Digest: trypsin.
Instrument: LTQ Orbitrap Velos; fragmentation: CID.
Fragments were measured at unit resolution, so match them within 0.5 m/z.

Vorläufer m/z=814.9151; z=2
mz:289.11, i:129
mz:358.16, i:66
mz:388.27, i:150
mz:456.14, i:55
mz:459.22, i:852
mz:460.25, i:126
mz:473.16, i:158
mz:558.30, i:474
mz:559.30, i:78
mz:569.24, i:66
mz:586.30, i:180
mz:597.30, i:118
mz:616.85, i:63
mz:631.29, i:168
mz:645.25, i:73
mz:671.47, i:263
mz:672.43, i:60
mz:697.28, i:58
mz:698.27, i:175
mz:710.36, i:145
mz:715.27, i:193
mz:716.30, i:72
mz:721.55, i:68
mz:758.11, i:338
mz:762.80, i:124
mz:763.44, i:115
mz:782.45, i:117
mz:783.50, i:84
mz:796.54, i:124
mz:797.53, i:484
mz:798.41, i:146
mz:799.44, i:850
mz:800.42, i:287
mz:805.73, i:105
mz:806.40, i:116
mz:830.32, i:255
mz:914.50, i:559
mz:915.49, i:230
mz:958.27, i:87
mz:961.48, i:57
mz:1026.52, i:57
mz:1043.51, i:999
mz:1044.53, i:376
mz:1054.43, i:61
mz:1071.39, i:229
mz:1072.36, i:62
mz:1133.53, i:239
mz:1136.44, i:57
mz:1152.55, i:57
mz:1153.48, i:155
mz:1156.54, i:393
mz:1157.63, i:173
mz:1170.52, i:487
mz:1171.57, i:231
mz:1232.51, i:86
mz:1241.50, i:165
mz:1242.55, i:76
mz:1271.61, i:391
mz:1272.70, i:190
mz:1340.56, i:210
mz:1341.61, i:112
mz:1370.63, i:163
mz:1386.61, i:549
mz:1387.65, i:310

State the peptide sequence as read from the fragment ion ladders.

Precursor record: m/z 814.9151 | charge 2+ | neutral mass 1627.816 Da.

y ladder from the C-terminus, baseline water + proton = 19.018:
y2 289.11: +270.09 = tentatively N + R, order unknown
y3 388.27: +99.16 = V
y4 459.22: +70.95 = A
y5 558.30: +99.08 = V
y6 671.47: +113.17 = L/I
y7 799.44: +127.97 = K/Q
y8 914.50: +115.06 = D
y9 1043.51: +129.01 = E
y10 1156.54: +113.03 = L/I
y11 1271.61: +115.07 = D
y12 1386.61: +115.00 = D
How far from the last y ion to MH+? 242.21 = tentatively E + L/I, or K/Q + N, order unknown

b ladder as read from the N-terminus, with a proton (1.007) as the base:
b? 358.16: +357.15 = an unassigned stretch
b? 473.16: +115.00 = D
b? 586.30: +113.14 = L/I
b? 715.27: +128.97 = E
b? 830.32: +115.05 = D
b? 958.27: +127.95 = K/Q
b? 1071.39: +113.12 = L/I
b? 1170.52: +99.13 = V
b? 1241.50: +70.98 = A
b? 1340.56: +99.06 = V
Going from the last b ion to the whole peptide (MH+ minus water): 270.25 = tentatively N + R, order unknown

What the steps support is <gap 242.21>DDLED(K/Q)LVAV<gap 270.09>; they leave the rest open. Any L could be I.

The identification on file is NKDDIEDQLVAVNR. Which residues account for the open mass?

- NK: calculated 242.138, observed 242.21
- NR: calculated 270.144, observed 270.09
Its calculated mass is 1627.817 Da, and the precursor gives 1627.816.

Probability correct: 0.99
Marked peaks: 289.11 = y2, 388.27 = y3, 459.22 = y4, 558.30 = y5, 671.47 = y6, 799.44 = y7, 914.50 = y8, 1043.51 = y9, 1156.54 = y10, 1271.61 = y11, 1386.61 = y12, 758.11 = y13 2+, 358.16 = b3, 473.16 = b4, 586.30 = b5, 715.27 = b6, 830.32 = b7, 958.27 = b8, 1071.39 = b9, 1170.52 = b10, 1241.50 = b11, 1340.56 = b12, 782.45 = y7-NH3, 1026.52 = y9-NH3, 456.14 = b4-NH3, 569.24 = b5-NH3, 697.28 = b6-H2O, 698.27 = b6-NH3, 1054.43 = b9-NH3, 1152.55 = b10-H2O, 1153.48 = b10-NH3, 805.73 = prec-H2O 2+, 460.25 = y4 13C, 559.30 = y5 13C, 672.43 = y6 13C, 716.30 = b6 13C, 800.42 = y7 13C, 915.49 = y8 13C, 1044.53 = y9 13C, 1072.36 = b9 13C, 1157.63 = y10 13C, 1171.57 = b10 13C, 1242.55 = b11 13C, 1272.70 = y11 13C, 1341.61 = b12 13C, 1387.65 = y12 13C